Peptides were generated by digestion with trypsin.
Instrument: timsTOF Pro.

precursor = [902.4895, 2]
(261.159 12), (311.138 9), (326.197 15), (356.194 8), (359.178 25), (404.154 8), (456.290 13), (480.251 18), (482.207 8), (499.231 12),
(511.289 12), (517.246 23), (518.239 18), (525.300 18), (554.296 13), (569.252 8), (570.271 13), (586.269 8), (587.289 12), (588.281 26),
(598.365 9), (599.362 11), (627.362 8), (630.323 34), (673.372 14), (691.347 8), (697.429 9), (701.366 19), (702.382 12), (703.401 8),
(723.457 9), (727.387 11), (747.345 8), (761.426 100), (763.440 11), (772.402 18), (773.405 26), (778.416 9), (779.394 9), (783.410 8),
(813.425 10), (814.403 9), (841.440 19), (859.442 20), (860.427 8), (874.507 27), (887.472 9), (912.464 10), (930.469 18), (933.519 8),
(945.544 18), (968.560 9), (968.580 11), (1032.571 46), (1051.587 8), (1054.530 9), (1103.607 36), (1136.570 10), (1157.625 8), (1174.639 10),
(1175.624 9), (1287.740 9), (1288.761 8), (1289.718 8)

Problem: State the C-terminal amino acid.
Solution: That is lysine (K).

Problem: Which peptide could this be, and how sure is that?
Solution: AIC(+71.04)SALAASALPALVM(+15.99)SK
Match probability: 98%

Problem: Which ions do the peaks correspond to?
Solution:
359.178 → b(3)
480.251 → y(4)
499.231 → b(5)-H2O
517.246 → b(5)
630.323 → b(6)
673.372 → a(7)
697.429 → y(7)-CH4SO
701.366 → b(7)
761.426 → y(7)
772.402 → b(8)
841.440 → b(9)-H2O
859.442 → b(9)
874.507 → y(8)
912.464 → b(10)-H2O
930.469 → b(10)
945.544 → y(9)
968.580 → y(10)-CH4SO
1032.571 → y(10)
1103.607 → y(11)
1157.625 → y(12)-NH3
1174.639 → y(12)
1287.740 → y(13)

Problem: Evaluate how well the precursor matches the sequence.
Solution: Referenced to the computed m/z of 902.4890, the error is +0.6 ppm.

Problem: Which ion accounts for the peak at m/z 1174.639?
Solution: The peak at m/z 1174.639 comes from y(12), that is, the last 12 residues (AASALPALVMSK), charge 1+.

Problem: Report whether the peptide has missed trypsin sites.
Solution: No missed cleavages.